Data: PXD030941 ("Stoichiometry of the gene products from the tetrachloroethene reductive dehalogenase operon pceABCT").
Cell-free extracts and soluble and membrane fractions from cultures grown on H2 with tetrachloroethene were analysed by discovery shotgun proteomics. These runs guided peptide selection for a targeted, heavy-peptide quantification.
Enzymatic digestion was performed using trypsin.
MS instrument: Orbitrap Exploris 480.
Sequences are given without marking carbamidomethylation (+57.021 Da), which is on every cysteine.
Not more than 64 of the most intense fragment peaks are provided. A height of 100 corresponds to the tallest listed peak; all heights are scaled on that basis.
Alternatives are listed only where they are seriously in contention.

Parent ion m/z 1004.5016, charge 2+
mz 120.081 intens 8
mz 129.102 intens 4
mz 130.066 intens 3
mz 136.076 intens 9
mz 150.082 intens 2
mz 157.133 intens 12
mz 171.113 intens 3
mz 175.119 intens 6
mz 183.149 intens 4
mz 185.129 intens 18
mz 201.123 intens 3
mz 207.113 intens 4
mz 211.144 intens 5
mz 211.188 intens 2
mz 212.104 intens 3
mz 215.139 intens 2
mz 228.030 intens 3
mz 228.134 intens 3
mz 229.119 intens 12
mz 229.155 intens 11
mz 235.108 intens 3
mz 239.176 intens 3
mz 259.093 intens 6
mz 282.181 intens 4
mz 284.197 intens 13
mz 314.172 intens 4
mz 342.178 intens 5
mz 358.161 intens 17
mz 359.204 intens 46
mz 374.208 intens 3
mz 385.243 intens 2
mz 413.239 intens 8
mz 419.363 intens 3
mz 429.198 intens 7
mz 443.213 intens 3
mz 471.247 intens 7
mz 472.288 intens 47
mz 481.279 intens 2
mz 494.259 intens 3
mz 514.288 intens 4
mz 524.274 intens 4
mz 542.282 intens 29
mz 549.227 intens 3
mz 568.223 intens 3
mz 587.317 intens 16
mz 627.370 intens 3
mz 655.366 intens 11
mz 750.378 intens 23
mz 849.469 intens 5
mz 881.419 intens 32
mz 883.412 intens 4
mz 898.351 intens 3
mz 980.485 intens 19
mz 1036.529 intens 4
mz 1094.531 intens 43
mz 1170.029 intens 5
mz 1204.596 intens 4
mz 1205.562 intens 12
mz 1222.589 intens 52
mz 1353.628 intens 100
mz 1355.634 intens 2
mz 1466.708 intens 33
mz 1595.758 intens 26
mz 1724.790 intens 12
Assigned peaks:
  175.119 y1
  359.204 y3
  472.288 y4
  587.317 y5
  750.378 y6
  881.419 y7
  980.485 y8
  1094.531 y9
  1222.589 y10
  1353.628 y11
  1466.708 y12
  1595.758 y13
  1724.790 y14
  185.129 b2
  284.197 b3
  413.239 b4
  542.282 b5
  655.366 b6
  342.178 y3-NH3
  1205.562 y10-NH3
  524.274 b5-H2O
  157.133 a2
  385.243 a4
  514.288 a5
  627.370 a6
  183.149 LP-CO internal
  201.123 VE-CO internal
  211.144 LP internal
  229.119 VE internal
  259.093 EE internal
  358.161 VEE internal
  471.247 IVEE internal
  136.076 Imm-Y
Candidate peptides:
1. AIVEEIMQNVMYDLPSR	99%
PTMs: none
Bonds covered: 14 of 16